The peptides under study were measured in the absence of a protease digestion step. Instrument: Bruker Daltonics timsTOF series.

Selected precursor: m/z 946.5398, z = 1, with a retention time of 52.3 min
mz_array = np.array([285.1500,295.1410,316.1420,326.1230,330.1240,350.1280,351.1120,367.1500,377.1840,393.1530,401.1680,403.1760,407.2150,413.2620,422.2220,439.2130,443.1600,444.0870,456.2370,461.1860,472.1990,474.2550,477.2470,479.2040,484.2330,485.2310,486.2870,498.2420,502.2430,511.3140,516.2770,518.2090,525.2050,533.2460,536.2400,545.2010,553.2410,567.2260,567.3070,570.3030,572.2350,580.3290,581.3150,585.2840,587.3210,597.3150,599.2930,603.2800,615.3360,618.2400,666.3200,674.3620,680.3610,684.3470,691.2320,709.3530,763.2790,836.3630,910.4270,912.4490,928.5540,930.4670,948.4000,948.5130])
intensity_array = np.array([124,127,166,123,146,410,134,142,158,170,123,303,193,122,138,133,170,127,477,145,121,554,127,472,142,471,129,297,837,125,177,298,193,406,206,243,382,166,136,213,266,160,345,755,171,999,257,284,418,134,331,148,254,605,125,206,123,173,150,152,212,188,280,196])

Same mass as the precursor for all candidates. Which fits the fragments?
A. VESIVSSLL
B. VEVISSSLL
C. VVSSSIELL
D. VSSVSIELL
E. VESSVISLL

Choice E, VESSVISLL. The matched b and y ions number 2 for A, 1 for B, 0 for C, 0 for D and 4 for E.

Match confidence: 98%
Fragment assignments: 316.1420 (b3), 403.1760 (b4), 474.2550 (a5), 484.2330 (b5-H2O), 502.2430 (b5), 597.3150 (b6-H2O), 615.3360 (b6), 684.3470 (b7-H2O), 928.5540 (p-H2O)